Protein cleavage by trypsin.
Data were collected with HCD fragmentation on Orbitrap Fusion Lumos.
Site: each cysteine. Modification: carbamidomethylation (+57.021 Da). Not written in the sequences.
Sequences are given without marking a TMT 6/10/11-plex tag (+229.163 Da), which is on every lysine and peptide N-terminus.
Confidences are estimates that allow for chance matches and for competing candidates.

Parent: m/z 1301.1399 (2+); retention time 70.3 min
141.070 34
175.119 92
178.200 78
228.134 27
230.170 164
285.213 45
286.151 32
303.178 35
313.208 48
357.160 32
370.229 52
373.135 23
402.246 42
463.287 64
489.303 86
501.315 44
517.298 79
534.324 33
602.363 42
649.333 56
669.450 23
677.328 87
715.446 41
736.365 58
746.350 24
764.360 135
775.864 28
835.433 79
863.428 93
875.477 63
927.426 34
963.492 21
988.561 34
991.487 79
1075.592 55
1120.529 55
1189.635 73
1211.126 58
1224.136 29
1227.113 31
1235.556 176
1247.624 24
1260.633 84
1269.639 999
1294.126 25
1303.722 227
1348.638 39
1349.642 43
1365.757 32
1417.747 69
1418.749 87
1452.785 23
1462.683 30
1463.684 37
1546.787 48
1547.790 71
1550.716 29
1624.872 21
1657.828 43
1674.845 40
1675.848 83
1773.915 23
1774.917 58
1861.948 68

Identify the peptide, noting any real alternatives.
M[Oxidation]GFCSVQEDINSLCLTVVQR
Probability: 99%

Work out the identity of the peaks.
175.119 y1; 303.178 y2; 402.246 y3; 501.315 y4; 602.363 y5; 715.446 y6; 875.477 y7; 988.561 y8; 1075.592 y9; 1189.635 y10; 1417.747 y12; 1546.787 y13; 1674.845 y14; 1773.915 y15; 927.426 b6; 286.151 y2-NH3; 1657.828 y14-NH3; 370.229 b2-CH4SO; 517.298 b3-CH4SO; 677.328 b4-CH4SO; 764.360 b5-CH4SO; 863.428 b6-CH4SO; 991.487 b7-CH4SO; 1120.529 b8-CH4SO; 1235.556 b9-CH4SO; 1348.638 b10-CH4SO; 1462.683 b11-CH4SO; 230.170 whole tag; 1349.642 b10-CH4SO M+1; 1418.749 y12 M+1; 1463.684 b11-CH4SO M+1; 1547.790 y13 M+1

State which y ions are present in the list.
y1, y2, y3, y4, y5, y6, y7, y8, y9, y10, y12, y13, y14 and y15.

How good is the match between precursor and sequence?
Theoretical m/z = 1301.1373, thus error = +2.0 ppm.